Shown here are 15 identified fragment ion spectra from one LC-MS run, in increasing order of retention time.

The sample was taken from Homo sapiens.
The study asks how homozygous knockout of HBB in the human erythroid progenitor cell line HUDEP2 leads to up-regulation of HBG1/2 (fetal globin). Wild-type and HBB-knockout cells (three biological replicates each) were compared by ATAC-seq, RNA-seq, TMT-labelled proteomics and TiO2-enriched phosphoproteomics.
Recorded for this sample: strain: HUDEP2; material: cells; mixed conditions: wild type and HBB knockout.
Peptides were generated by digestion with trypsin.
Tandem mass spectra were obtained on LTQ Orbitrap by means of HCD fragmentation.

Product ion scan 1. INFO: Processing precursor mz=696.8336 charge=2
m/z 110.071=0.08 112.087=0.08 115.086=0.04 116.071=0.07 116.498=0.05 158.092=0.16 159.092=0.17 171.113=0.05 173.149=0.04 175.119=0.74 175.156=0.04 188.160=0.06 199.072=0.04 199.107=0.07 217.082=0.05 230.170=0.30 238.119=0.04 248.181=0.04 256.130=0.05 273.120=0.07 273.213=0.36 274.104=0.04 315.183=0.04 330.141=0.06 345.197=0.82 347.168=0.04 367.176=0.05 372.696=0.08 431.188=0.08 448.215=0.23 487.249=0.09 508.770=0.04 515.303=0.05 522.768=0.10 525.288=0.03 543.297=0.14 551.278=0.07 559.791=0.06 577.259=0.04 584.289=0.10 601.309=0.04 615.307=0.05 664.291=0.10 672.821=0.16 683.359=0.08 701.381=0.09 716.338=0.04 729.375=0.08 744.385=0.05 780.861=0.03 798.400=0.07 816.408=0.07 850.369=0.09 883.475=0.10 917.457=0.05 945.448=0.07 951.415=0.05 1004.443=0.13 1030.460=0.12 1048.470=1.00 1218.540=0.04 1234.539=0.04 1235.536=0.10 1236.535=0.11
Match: [+229.1629]-DPTWSETGDR (very high)
Precursor error: +0.5 ppm
Intensity explained: 68%
Bonds covered: 8 of 9
Taxon: Homo sapiens
Assignments: R-NH3 immonium (112.087) | y1-NH3 (158.092) | W immonium (159.092) | int PT-CO (171.113) | y1 (175.119) | int SE-H2O (199.072) | int PT (199.107) | int SE (217.082) | cleaved tag (230.170) | y2-NH3 (273.120) | int TGD (274.104) | y3-NH3 (330.141) | b1 (345.197) | y3 (347.168) | y4-NH3 (431.188) | y4 (448.215) | a3 (515.303) | b3-H2O (525.288) | b3 (543.297) | y5 (577.259) | y6 (664.291) | a4 (701.381) | b4 (729.375) | b5-H2O (798.400) | b5 (816.408) | y7 (850.369) | a6 (917.457) | b6 (945.448) | y8 (951.415) | y9-H2O (1030.460) | y9 (1048.470) | b9 (1218.540)
Probable second peptide in the scan: [+229.1629]-RQDDATGAGQDSENEVSLVSGHQR (4+), giving y5 (584.289) | y6 (683.359) | b4 (744.385) | y8 (883.475)

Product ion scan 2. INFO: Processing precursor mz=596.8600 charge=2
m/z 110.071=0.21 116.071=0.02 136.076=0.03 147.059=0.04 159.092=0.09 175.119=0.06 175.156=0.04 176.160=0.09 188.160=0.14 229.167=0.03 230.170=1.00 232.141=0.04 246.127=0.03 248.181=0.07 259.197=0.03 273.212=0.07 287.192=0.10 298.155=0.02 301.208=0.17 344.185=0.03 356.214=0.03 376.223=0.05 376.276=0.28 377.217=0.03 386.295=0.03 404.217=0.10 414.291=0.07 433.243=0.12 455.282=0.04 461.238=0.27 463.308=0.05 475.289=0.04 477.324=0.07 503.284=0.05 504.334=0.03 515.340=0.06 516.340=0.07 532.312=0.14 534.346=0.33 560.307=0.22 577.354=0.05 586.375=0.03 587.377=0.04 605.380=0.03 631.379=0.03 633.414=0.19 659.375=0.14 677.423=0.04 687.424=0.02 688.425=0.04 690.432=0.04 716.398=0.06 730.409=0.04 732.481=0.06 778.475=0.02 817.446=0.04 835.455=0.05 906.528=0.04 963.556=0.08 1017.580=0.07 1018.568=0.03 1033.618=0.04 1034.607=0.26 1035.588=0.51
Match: [+229.1629]-GC[+71.0371]VVGTK[+229.1629] (high)
Taxon: Homo sapiens
Assignments: cleaved tag (230.170) | a1 (259.197) | b1 (287.192) | y1 (376.276) | a2 (433.243) | b2 (461.238) | y2 (477.324) | a3 (532.312) | y3 (534.346) | b3 (560.307) | a4 (631.379) | y4 (633.414) | b4 (659.375) | b5 (716.398) | y5 (732.481) | b6 (817.446) | y6 (906.528)

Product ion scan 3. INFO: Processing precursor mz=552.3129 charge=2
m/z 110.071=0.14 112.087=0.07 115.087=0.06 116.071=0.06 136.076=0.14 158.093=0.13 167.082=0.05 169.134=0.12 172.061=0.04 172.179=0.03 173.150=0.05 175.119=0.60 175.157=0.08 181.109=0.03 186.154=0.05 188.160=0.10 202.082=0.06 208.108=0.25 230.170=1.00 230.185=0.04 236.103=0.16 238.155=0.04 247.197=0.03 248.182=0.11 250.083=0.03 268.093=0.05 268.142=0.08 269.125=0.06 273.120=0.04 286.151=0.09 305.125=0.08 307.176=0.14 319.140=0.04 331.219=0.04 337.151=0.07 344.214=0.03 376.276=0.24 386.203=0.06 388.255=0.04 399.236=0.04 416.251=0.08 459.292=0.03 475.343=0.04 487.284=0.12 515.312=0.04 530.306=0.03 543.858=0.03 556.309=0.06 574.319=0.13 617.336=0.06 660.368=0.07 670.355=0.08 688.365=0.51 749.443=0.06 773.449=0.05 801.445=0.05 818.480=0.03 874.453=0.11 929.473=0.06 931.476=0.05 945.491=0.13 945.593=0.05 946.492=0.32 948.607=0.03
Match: [+229.1629]-WASNLQR (very high)
Precursor error: +2.4 ppm
Intensity explained: 49%
Bonds covered: 6 of 6
Taxon: Homo sapiens
Assignments: R-NH3 immonium (112.087) | y1-NH3 (158.093) | y1 (175.119) | cleaved tag (230.170) | int ASN (273.120) | y2-NH3 (286.151) | int ASNL (386.203) | a1 (388.255) | y3-NH3 (399.236) | b1 (416.251) | a2 (459.292) | b2 (487.284) | y4 (530.306) | b3-H2O (556.309) | b3 (574.319) | y5 (617.336) | a4 (660.368) | b4-H2O (670.355) | b4 (688.365) | a5 (773.449) | b5 (801.445)

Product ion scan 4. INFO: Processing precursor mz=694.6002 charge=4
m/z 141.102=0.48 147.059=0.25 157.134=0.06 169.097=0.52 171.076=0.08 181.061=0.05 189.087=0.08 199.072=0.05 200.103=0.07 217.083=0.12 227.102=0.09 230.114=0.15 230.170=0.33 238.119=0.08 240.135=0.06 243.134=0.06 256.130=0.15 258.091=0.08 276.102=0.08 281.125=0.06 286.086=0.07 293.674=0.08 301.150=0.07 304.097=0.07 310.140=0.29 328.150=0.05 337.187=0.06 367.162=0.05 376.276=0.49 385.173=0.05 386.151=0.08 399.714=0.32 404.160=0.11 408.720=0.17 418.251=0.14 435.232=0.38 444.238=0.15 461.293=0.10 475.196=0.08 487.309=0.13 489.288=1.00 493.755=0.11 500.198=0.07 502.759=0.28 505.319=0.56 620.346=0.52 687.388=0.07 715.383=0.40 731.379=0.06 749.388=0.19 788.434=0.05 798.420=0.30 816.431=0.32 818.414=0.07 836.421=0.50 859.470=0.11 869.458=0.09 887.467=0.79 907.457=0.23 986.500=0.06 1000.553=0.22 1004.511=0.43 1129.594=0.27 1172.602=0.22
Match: [+229.1629]-STAPETAIEC[+71.0371]TQAPAPASEDEK[+229.1629] (high)
Taxon: Homo sapiens
Assignments: int AP-CO (141.102) | int AP (169.097) | int SE-CO (189.087) | int SE-H2O (199.072) | int QA (200.103) | int SE (217.083) | int PE (227.102) | int TQ (230.114) | cleaved tag (230.170) | int PAS-H2O (238.119) | int APA (240.135) | int IE (243.134) | int PAS (256.130) | int C[+71.0371]T-H2O (258.091) | int C[+71.0371]T (276.102) | int EC[+71.0371]-H2O (286.086) | int TQA (301.150) | int EC[+71.0371] (304.097) | int PET-H2O (310.140) | int PET (328.150) | int APAP (337.187) | y1 (376.276) | int PASE (385.173) | int C[+71.0371]TQ-H2O (386.151) | int C[+71.0371]TQ (404.160) | b2 (418.251) | a3 (461.293) | int C[+71.0371]TQA (475.196) | y2-H2O (487.309) | b3 (489.288) | y7-H2O(2+) (493.755) | int PASED (500.198) | y7(2+) (502.759) | y2 (505.319) | y3 (620.346) | a5 (687.388) | b5 (715.383) | y4-H2O (731.379) | y4 (749.388) | a6 (788.434) | b6-H2O (798.420) | b6 (816.431) | y5-H2O (818.414) | y5 (836.421) | a7 (859.470) | b7-H2O (869.458) | b7 (887.467) | y6 (907.457) | y7-H2O (986.500) | b8 (1000.553) | y7 (1004.511) | b9 (1129.594) | y9 (1172.602)

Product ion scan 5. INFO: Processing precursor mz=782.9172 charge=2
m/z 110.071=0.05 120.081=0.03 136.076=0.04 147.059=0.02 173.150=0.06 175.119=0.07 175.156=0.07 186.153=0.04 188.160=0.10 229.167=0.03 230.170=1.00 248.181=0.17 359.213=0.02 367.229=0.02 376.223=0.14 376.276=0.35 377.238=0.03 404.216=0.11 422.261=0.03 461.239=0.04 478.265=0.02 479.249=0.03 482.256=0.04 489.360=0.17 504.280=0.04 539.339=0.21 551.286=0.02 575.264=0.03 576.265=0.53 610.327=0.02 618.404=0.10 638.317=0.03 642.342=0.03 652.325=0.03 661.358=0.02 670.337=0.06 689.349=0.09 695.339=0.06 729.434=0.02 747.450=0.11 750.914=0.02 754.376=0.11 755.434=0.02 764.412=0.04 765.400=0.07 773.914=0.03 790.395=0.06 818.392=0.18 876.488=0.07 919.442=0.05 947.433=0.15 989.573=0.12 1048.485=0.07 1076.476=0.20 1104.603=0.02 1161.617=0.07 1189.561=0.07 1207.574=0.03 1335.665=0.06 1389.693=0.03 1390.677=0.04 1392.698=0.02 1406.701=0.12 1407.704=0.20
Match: [+229.1629]-C[+71.0371]GDLEEELK[+229.1629] (high)
Assignments: cleaved tag (230.170) | a1 (376.223) | y1 (376.276) | b1 (404.216) | b2 (461.239) | y2 (489.360) | b3 (576.265) | y3 (618.404) | a4 (661.358) | b4 (689.349) | y4-H2O (729.434) | y4 (747.450) | precursor-H2O(2+) (773.914) | a5 (790.395) | b5 (818.392) | y5 (876.488) | a6 (919.442) | b6 (947.433) | y6 (989.573) | a7 (1048.485) | b7 (1076.476) | y7 (1104.603) | y8 (1161.617) | b8 (1189.561)

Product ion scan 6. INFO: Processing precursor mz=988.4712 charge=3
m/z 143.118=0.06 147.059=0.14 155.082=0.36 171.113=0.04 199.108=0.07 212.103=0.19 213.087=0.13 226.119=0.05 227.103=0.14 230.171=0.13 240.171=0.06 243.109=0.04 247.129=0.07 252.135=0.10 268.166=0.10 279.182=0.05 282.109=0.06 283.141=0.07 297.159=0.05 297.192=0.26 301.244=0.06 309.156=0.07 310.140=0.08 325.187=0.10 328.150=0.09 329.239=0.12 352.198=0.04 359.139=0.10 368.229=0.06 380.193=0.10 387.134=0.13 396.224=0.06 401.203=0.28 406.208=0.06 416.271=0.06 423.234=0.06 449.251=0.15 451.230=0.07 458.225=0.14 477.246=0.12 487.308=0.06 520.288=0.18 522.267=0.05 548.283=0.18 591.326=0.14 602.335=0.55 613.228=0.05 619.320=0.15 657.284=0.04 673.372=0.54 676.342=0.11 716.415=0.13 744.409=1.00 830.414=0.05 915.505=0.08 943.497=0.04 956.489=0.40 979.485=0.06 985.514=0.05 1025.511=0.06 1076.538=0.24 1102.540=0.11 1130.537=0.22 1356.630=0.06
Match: [+229.1629]-VSADAAPDC[+71.0371]PETSNQTPPGPGAAAGPGID (high)
Taxon: Homo sapiens
Assignments: int GI-CO (143.118) | int PG (155.082) | int GI (171.113) | int TP (199.108) | int GPG (212.103) | int PD (213.087) | int PGA (226.119) | int PE (227.103) | cleaved tag (230.171) | int NQ (243.109) | y2 (247.129) | int PPG (252.135) | int PGI (268.166) | int GPGA (283.141) | a1 (301.244) | int PGPG (309.156) | int PET-H2O (310.140) | int GPGI (325.187) | int PET (328.150) | b1 (329.239) | int PGPGA (380.193) | int PDC[+71.0371] (387.134) | y4 (401.203) | int PPGPG (406.208) | b2 (416.271) | int PGPGAA (451.230) | y5 (458.225) | int PPGPGA (477.246) | b3 (487.308) | b4 (602.335) | int PDC[+71.0371]PE (613.228) | int PETSNQ (657.284) | b5 (673.372) | a6 (716.415) | b6 (744.409) | b8 (956.489) | y12 (979.485) | y13 (1076.538) | a9 (1102.540) | b9 (1130.537) | b11 (1356.630)

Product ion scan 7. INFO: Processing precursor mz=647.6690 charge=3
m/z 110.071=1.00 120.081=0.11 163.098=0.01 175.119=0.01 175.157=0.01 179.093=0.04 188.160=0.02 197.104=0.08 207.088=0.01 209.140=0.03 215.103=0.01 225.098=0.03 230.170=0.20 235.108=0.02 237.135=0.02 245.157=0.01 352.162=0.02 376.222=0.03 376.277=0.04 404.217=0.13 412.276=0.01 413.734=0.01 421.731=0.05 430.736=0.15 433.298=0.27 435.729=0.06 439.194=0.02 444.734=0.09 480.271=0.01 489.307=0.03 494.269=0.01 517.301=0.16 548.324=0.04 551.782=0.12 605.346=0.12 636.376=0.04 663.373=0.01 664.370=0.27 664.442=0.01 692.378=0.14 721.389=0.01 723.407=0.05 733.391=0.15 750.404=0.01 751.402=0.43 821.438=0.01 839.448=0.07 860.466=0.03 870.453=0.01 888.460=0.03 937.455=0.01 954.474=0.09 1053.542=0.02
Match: [+229.1629]-C[+71.0371]LFSHVDFSGDGK[+229.1629] (high)
Taxon: Homo sapiens
Assignments: H immonium (110.071) | F immonium (120.081) | int SH-CO (197.104) | int SH-H2O (207.088) | int HV-CO (209.140) | int VD (215.103) | int SH (225.098) | cleaved tag (230.170) | int FS (235.108) | int HV (237.135) | int HVD (352.162) | a1 (376.222) | y1 (376.277) | b1 (404.217) | y2 (433.298) | b5-H2O(2+) (435.729) | int SHVD (439.194) | b5(2+) (444.734) | a2 (489.307) | b6(2+) (494.269) | b2 (517.301) | y3 (548.324) | b7(2+) (551.782) | y4 (605.346) | a3 (636.376) | b3 (664.370) | y5 (692.378) | a4 (723.407) | b4-H2O (733.391) | b4 (751.402) | y6-H2O (821.438) | y6 (839.448) | a5 (860.466) | b5-H2O (870.453) | b5 (888.460) | y7-NH3 (937.455) | y7 (954.474) | y8 (1053.542)

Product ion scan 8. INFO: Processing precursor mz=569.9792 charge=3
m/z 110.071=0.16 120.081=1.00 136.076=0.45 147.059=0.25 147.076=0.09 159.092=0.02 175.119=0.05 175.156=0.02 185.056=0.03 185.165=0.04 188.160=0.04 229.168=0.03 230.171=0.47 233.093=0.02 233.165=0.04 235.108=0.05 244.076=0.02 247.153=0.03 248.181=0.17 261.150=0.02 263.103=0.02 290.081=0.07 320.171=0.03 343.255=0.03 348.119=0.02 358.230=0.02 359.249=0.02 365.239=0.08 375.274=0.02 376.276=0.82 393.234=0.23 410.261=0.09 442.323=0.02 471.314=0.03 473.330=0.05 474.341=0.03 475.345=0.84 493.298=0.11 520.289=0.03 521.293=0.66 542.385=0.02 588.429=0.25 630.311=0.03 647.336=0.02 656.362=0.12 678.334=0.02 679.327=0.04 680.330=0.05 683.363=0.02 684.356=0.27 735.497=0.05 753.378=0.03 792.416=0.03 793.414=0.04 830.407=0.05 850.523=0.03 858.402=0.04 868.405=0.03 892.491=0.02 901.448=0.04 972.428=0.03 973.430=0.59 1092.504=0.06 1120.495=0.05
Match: [+229.1629]-YQYC[+71.0371]DFLVK[+229.1629] (high)
Taxon: Homo sapiens
Assignments: F immonium (120.081) | Y immonium (136.076) | cleaved tag (230.171) | int DF-CO (235.108) | int DF (263.103) | int C[+71.0371]D (290.081) | y1-NH3 (359.249) | a1 (365.239) | y1 (376.276) | b1 (393.234) | y2 (475.345) | a2 (493.298) | b2 (521.293) | y3 (588.429) | a3 (656.362) | b3 (684.356) | y4 (735.497) | a4 (830.407) | y5 (850.523) | b4 (858.402) | b5 (973.430) | a6 (1092.504) | b6 (1120.495)

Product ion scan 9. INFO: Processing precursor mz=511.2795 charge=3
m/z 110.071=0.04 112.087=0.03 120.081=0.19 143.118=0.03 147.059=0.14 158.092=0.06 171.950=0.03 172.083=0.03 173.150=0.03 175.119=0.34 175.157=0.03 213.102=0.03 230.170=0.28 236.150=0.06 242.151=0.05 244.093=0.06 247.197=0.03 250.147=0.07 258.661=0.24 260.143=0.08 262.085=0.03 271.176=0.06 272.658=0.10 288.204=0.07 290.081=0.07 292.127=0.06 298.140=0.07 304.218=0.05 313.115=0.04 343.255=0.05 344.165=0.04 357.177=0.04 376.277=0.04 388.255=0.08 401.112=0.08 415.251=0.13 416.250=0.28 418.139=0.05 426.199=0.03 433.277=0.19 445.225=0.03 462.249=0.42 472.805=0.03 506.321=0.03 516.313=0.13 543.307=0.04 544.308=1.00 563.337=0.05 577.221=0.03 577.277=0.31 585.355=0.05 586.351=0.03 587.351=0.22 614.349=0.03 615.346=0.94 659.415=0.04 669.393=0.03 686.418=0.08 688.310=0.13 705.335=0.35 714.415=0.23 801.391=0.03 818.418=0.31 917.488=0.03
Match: [+229.1629]-WQAVLQDC[+71.0371]IR (high)
Taxon: Homo sapiens
Assignments: R-NH3 immonium (112.087) | y1-NH3 (158.092) | y1 (175.119) | cleaved tag (230.170) | int LQ (242.151) | int QD (244.093) | int DC[+71.0371]-CO (262.085) | y2-NH3 (271.176) | y2 (288.204) | int DC[+71.0371] (290.081) | y5-H2O(2+) (344.165) | int LQD (357.177) | a1 (388.255) | b1 (416.250) | int QDC[+71.0371] (418.139) | y3-NH3 (445.225) | y3 (462.249) | a2 (516.313) | b2 (544.308) | y4 (577.277) | a3 (587.351) | b3 (615.346) | a4 (686.418) | y5-NH3 (688.310) | y5 (705.335) | b4 (714.415) | y6-NH3 (801.391) | y6 (818.418) | y7 (917.488)

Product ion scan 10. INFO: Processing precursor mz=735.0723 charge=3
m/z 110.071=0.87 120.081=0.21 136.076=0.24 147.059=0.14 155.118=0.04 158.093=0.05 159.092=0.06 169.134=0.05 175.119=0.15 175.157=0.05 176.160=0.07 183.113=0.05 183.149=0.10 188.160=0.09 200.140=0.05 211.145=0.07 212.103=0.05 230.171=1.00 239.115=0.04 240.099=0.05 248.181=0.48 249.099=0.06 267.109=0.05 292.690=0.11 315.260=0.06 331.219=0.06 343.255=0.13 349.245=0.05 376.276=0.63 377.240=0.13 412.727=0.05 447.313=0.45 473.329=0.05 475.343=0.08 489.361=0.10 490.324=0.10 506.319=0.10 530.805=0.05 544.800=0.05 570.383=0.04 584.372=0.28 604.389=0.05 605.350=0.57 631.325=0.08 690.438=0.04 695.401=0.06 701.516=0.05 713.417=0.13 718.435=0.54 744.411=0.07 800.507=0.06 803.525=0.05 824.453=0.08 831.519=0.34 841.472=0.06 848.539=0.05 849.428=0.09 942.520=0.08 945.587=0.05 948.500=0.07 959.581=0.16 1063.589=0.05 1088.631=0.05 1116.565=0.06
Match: [+229.1629]-FIDLLQQC[+71.0371]TQEHAK[+229.1629] (high)
Taxon: Homo sapiens
Assignments: H immonium (110.071) | F immonium (120.081) | cleaved tag (230.171) | int EH-CO (239.115) | int EH-H2O (249.099) | int EH (267.109) | y3(2+) (292.690) | a1 (349.245) | y1 (376.276) | b1 (377.240) | y5-NH3(2+) (412.727) | y2 (447.313) | b2 (490.324) | y3 (584.372) | b3 (605.350) | a4 (690.438) | y4-H2O (695.401) | y4 (713.417) | b4 (718.435) | a5 (803.525) | y5-NH3 (824.453) | b5 (831.519) | y5 (841.472) | y6 (942.520) | b6 (959.581) | y7 (1116.565)

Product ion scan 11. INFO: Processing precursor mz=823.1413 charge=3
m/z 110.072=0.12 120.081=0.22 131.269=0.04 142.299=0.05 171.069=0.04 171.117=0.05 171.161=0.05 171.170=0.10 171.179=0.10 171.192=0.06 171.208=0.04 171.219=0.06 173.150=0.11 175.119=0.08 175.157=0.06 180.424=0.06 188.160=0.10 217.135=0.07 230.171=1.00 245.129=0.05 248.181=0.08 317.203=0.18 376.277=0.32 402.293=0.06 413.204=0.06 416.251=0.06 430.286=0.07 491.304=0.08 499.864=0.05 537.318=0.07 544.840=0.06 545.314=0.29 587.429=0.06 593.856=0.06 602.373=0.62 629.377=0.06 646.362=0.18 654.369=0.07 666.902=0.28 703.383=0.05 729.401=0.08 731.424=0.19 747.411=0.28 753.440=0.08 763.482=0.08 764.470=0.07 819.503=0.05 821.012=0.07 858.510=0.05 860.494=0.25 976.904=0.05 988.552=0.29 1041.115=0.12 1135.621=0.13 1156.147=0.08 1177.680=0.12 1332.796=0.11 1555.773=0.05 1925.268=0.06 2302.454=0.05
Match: [+229.1629]-SLDTTLQFPFK[+229.1629]EPEK[+229.1629] (very high)
Precursor error: +1.7 ppm
Intensity explained: 61%
Bonds covered: 11 of 14
Taxon: Homo sapiens
Assignments: F immonium (120.081) | int FP-CO (217.135) | cleaved tag (230.171) | int FP (245.129) | b1 (317.203) | y1 (376.277) | a2 (402.293) | b2 (430.286) | y5(2+) (544.840) | b3 (545.314) | y3 (602.373) | b4 (646.362) | y7(2+) (666.902) | b5-H2O (729.401) | b5 (747.411) | b6 (860.494) | b7 (988.552) | b8 (1135.621) | y7 (1332.796)

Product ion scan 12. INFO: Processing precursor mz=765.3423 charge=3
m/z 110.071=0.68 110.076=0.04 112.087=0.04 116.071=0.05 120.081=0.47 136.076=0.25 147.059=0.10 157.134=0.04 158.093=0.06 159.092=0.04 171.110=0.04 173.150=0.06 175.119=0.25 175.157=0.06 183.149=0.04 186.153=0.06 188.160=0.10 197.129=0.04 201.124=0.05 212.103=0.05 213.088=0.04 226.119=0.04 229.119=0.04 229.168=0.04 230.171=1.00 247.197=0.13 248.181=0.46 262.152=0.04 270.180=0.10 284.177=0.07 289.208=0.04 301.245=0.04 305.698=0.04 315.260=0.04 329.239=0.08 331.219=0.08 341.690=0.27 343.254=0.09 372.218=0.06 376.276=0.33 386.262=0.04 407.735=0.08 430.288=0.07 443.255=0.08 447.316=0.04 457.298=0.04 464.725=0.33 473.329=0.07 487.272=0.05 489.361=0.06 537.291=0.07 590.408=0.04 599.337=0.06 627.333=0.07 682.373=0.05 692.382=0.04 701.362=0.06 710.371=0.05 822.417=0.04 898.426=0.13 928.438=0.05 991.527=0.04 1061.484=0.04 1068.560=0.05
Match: [+229.1629]-VTHDMDMC[+71.0371]YGMMGSLFR (high)
Taxon: Homo sapiens
Assignments: H immonium (110.071) | R-NH3 immonium (112.087) | F immonium (120.081) | Y immonium (136.076) | y1-NH3 (158.093) | y1 (175.119) | int SL (201.124) | cleaved tag (230.171) | b3(2+) (284.177) | a1 (301.245) | b1 (329.239) | b4(2+) (341.690) | b2 (430.288) | b6(2+) (464.725) | b4 (682.373) | y6 (710.371) | y8 (898.426) | b6 (928.438) | y9 (1061.484)

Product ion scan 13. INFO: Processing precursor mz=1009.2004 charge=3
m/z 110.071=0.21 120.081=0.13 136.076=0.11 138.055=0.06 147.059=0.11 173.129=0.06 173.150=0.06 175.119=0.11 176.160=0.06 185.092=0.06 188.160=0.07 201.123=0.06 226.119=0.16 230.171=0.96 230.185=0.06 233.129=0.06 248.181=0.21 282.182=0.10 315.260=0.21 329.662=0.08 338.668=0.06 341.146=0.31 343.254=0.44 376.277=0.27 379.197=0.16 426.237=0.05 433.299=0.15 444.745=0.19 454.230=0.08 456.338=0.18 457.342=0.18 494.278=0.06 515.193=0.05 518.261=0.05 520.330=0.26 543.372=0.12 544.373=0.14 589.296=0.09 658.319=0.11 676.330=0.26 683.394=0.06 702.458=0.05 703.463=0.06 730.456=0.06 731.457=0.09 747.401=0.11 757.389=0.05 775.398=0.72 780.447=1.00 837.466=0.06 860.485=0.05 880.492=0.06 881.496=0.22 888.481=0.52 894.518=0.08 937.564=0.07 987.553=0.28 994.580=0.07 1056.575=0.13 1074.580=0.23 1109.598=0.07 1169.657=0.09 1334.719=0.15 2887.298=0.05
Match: [+229.1629]-GGC[+71.0371]ASVIVSLTTQC[+71.0371]PQDLTPYSGK[+229.1629] (high)
Taxon: Homo sapiens
Assignments: Y immonium (136.076) | int SL-CO (173.129) | int SL (201.123) | int PQ (226.119) | cleaved tag (230.171) | int PQD (341.146) | y1 (376.277) | y2 (433.299) | int PQDL (454.230) | int C[+71.0371]PQD (515.193) | b3 (518.261) | y3 (520.330) | b4 (589.296) | b5-H2O (658.319) | b5 (676.330) | y4 (683.394) | a6 (747.401) | b6-H2O (757.389) | b6 (775.398) | y5 (780.447) | a7 (860.485) | y6 (881.496) | b7 (888.481) | b8 (987.553) | y7 (994.580) | b9-H2O (1056.575) | b9 (1074.580) | y8 (1109.598) | b10-H2O (1169.657) | y10 (1334.719)

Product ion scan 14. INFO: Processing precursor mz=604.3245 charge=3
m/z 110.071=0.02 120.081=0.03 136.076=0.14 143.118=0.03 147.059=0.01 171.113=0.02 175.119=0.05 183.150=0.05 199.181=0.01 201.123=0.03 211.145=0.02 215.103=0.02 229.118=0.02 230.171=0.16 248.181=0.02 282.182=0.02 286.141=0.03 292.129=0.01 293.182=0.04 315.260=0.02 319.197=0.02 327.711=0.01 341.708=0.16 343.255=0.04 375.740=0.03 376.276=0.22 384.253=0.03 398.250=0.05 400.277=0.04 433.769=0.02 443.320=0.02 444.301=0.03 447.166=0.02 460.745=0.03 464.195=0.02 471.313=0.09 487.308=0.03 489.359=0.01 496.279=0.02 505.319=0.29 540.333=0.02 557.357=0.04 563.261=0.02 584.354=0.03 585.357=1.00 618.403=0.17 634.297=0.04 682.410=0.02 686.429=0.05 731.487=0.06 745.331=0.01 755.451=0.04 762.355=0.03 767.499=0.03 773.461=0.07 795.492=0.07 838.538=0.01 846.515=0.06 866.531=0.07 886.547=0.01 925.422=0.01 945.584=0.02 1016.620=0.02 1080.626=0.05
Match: [+229.1629]-LTLESLYQAVC[+71.0371]DR (high)
Taxon: Homo sapiens
Assignments: Y immonium (136.076) | y1 (175.119) | cleaved tag (230.171) | a1 (315.260) | b1 (343.255) | b2 (444.301) | y3-NH3 (447.166) | y3 (464.195) | y4 (563.261) | y5 (634.297) | b4 (686.429) | y6-NH3 (745.331) | b5-H2O (755.451) | y6 (762.355) | b5 (773.461) | b6 (886.547) | y7 (925.422)

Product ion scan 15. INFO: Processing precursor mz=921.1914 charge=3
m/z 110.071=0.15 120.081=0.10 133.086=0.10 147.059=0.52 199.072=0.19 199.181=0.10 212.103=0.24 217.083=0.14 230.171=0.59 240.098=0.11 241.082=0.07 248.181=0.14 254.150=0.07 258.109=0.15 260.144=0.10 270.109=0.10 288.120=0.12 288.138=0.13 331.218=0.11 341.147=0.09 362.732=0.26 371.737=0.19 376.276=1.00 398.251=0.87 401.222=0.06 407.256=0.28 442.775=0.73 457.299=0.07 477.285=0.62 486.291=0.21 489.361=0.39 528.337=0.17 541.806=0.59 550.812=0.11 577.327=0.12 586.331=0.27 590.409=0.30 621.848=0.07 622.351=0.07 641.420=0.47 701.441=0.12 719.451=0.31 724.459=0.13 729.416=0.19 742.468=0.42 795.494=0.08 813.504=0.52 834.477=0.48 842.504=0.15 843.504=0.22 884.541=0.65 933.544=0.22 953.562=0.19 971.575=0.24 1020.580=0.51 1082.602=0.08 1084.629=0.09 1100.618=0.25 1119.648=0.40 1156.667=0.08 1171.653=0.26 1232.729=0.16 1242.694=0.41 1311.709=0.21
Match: [+229.1629]-INALTAASEAAC[+71.0371]LIVSVDETIK[+229.1629] (high)
Taxon: Homo sapiens
Assignments: int SE-H2O (199.072) | int SE (217.083) | cleaved tag (230.171) | int C[+71.0371]L-CO (260.144) | int ASE-H2O (270.109) | int ASE (288.120) | int C[+71.0371]L (288.138) | y1 (376.276) | int C[+71.0371]LI (401.222) | b2 (457.299) | y2 (489.361) | b3 (528.337) | y3 (590.409) | b4 (641.420) | y4-H2O (701.441) | y4 (719.451) | b5-H2O (724.459) | b5 (742.468) | b6-H2O (795.494) | b6 (813.504) | y5 (834.477) | b7 (884.541) | y6 (933.544) | b8-H2O (953.562) | b8 (971.575) | y7 (1020.580) | b9-H2O (1082.602) | b9 (1100.618) | y8 (1119.648) | b10 (1171.653) | y9 (1232.729) | b11 (1242.694)